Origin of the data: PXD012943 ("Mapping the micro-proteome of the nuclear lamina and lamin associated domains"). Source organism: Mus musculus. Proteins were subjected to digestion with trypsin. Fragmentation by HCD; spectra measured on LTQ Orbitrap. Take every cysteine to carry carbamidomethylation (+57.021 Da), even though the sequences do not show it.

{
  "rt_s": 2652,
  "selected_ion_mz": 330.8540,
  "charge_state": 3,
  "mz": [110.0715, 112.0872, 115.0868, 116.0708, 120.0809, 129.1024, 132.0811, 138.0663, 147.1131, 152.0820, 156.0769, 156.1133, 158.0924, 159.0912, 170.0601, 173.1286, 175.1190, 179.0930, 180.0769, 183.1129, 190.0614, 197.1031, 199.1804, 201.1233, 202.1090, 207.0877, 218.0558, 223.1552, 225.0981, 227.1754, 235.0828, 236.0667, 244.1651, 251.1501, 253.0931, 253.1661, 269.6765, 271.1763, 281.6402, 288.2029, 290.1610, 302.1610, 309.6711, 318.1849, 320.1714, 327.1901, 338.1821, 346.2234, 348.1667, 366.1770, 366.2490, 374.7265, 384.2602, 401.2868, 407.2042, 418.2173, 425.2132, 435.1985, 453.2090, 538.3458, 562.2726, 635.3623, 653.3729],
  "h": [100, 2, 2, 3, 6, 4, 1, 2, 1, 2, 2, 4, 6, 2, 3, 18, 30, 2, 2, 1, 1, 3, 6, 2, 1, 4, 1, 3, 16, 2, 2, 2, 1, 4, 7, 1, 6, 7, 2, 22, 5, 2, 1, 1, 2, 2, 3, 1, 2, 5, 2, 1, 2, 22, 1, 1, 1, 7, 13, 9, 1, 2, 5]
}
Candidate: HSLDHLLR
Probability correct: 99%
Not ruled out: nothing close
Chemical formula: C43H71N15O12
Intensity explained: 83%
Bonds covered: 6 of 7
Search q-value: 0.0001
Protein match: Exosome complex component 10 (Exosc10, P56960)
Taxon: Mus musculus
Precursor neutral mass: 989.540 Da
Residues whose order the peaks leave open: H1-S2
Peak identities: [(110.0715, "imm(H)"), (112.0872, "imm(R-NH3)"), (158.0924, "y1-NH3"), (173.1286, "internal-SL-CO"), (175.1190, "y1"), (183.1129, "internal-SL-H2O"), (197.1031, "a2"), (199.1804, "internal-LL-CO"), (201.1233, "internal-SL"), (207.0877, "b2-H2O"), (223.1552, "internal-HL-CO"), (225.0981, "b2"), (227.1754, "internal-LL"), (251.1501, "internal-HL"), (253.0931, "internal-DH"), (269.6765, "y4++"), (271.1763, "y2-NH3"), (288.2029, "y2"), (318.1849, "y5-H2O++"), (320.1714, "b3-H2O"), (327.1901, "y5++"), (338.1821, "b3"), (366.1770, "internal-LDH"), (374.7265, "y6-H2O++"), (384.2602, "y3-NH3"), (401.2868, "y3"), (425.2132, "a4"), (435.1985, "b4-H2O"), (453.2090, "b4"), (538.3458, "y4"), (635.3623, "y5-H2O"), (653.3729, "y5")]